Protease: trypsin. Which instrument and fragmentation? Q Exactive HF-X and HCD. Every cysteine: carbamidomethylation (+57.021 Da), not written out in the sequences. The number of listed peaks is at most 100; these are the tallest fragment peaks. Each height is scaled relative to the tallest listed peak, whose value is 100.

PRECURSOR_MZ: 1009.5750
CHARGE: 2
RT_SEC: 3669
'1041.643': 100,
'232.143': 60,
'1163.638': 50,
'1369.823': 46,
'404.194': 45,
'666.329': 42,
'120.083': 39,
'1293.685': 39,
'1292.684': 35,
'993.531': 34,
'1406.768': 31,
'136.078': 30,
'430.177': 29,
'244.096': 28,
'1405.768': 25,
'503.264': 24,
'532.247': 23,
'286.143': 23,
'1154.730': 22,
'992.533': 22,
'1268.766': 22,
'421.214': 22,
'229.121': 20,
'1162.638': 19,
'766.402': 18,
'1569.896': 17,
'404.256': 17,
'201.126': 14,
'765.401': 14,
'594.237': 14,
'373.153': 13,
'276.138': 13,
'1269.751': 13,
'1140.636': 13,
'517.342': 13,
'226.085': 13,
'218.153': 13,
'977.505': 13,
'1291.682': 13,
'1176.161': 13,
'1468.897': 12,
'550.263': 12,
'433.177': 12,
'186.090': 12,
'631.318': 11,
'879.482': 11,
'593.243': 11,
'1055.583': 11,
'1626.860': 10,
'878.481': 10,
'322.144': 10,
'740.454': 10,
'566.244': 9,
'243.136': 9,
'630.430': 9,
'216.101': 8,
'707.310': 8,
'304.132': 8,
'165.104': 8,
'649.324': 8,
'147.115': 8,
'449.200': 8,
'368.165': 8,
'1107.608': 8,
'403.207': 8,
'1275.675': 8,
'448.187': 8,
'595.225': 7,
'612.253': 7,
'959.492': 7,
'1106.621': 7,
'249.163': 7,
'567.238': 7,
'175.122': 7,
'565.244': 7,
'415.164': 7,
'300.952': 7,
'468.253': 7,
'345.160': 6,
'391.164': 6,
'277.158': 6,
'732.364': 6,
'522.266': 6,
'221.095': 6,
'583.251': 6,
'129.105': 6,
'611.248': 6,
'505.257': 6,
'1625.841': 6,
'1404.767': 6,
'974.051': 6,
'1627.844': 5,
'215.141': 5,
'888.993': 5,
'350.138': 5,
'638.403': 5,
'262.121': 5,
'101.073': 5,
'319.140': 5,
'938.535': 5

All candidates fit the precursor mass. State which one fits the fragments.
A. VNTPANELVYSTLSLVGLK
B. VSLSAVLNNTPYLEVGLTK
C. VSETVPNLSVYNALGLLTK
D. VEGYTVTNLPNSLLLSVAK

VEGYTVTNLPNSLLLSVAK, listed as D. For the b and y ions, the match counts are 1 for A, 2 for B, 1 for C and 14 for D.

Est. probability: 99%
Fragment ions:
- y1, 147.115
- y2, 218.153
- y4, 404.256
- y5, 517.342
- y6, 630.430
- y10, 1041.643
- y11, 1154.730
- y12, 1268.766
- y13, 1369.823
- y14, 1468.897
- b2, 229.121
- b3, 286.143
- b5, 550.263
- b6, 649.324
- b9, 977.505
- y1-18, 129.105
- b5-18, 532.247
- b6-18, 631.318
- b7-18, 732.364
- b9-18, 959.492
- a2, 201.126
- a5, 522.266
- internal-GYT-18, 304.132
- internal-GYT, 322.144
- internal-EGY, 350.138
- internal-GYTV, 421.214
- imm. Y, 136.078
Likely also present: ENFGYLEGINLVYVGDGR (2+), giving y1 175.122, y2 232.143, b2 244.096, b3 391.164, y4 404.194, b4 448.187, y5 503.264, y6 666.329, y7 765.401, y8 878.481, y9 992.533, y11 1162.638, y12 1291.682, y13 1404.767